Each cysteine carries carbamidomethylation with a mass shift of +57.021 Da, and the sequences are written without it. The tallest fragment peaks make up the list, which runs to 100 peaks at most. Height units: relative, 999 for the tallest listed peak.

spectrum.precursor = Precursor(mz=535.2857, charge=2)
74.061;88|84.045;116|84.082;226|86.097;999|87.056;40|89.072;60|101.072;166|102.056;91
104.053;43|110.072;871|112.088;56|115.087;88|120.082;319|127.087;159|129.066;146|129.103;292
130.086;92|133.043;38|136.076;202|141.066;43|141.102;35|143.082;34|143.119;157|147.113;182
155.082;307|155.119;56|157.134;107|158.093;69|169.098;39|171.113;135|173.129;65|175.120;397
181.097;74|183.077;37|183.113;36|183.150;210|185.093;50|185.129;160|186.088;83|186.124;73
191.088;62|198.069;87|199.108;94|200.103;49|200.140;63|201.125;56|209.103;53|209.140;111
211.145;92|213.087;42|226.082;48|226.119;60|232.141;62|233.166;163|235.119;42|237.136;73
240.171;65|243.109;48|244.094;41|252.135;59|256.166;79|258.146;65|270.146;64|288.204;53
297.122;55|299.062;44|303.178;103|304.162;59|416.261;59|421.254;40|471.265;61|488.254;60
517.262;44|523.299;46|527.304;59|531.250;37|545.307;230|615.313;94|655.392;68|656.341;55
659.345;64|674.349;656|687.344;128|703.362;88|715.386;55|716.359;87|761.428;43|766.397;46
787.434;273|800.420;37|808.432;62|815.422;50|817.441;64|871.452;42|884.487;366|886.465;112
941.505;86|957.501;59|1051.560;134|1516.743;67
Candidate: GAGPIEEQLR, probability 99%
Calculated monoisotopic mass: 1068.5564 Da; Explained intensity: 34%; Cleavages seen: 8 of 9; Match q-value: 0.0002; Species: Streptomyces rimosus; Measured neutral mass: 1068.557 Da; Residues whose order the peaks leave open: G1-A2
Matched peaks:
immonium E-H2O 84.045
immonium L/I 86.097
a2 101.072
immonium E 102.056
immonium R-NH3 112.088
b2 129.066
a3 158.093
y1 175.120
b3 186.088
internal AGP 226.119
y2 288.204
y3 416.261
y4 545.307
y5-H2O 656.341
y5 674.349
y6 787.434
y7 884.487
y8 941.505

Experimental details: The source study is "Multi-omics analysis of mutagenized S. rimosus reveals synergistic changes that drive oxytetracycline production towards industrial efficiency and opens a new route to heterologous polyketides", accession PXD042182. Taxon: Streptomyces rimosus subsp. rimosus. Experimental condition: material: cells. Peptides were produced with trypsin as the protease. Data acquired on Q Exactive HF. These are deconvoluted peaks, so an ion of higher charge, the precursor included, can appear at its 1+ m/z.